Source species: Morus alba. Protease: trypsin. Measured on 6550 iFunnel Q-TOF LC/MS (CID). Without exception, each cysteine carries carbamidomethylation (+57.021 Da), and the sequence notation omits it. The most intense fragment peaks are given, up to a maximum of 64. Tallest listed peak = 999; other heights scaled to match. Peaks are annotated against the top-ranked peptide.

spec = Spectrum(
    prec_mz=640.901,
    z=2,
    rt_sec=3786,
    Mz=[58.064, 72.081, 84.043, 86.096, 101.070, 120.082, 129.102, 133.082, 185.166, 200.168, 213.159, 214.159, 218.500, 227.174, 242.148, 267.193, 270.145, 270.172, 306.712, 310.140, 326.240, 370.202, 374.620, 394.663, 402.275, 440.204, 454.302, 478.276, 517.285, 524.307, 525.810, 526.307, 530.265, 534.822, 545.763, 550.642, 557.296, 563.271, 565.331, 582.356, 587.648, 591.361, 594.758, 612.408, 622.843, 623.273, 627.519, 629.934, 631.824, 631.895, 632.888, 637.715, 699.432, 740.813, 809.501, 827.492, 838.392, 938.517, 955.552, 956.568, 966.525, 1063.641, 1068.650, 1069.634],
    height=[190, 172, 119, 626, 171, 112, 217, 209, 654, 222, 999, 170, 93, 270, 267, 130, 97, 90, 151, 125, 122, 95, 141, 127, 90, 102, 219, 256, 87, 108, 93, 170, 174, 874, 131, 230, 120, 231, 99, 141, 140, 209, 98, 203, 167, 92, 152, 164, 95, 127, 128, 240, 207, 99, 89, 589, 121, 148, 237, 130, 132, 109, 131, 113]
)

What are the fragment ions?
72.081 is immonium V, 84.043 is immonium Q-NH3, 86.096 is immonium L/I, 101.070 is immonium Q, 129.102 is y1-H2O, 185.166 is a2, 213.159 is b2, 227.174 is int(LL), 242.148 is int(LQ), 306.712 is y6(2+), 326.240 is b3, 402.275 is y4, 454.302 is b4, 478.276 is y9(2+), 525.810 is y10-H2O(2+), 526.307 is y10-NH3(2+), 534.822 is y10(2+), 565.331 is b5-NH3, 582.356 is b5, 591.361 is y11(2+), 612.408 is y6, 631.895 is p-H2O(2+), 699.432 is y7, 809.501 is y8-H2O, 827.492 is y8, 938.517 is y9-NH3, 955.552 is y9, 1063.641 is b10, 1068.650 is y10

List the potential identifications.
* VLLQQSPLALAK | 99%

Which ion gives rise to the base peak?
m/z 213.159 is due to b2, that is, the first 2 residues (VL), charge 1+.

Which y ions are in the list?
y4, y6, y7, y8, y9, y10 and y11.

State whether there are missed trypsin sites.
Zero.

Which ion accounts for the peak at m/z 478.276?
mz=478.276; ion=y9(2+); description=the last 9 residues (QQSPLALAK), charge 2+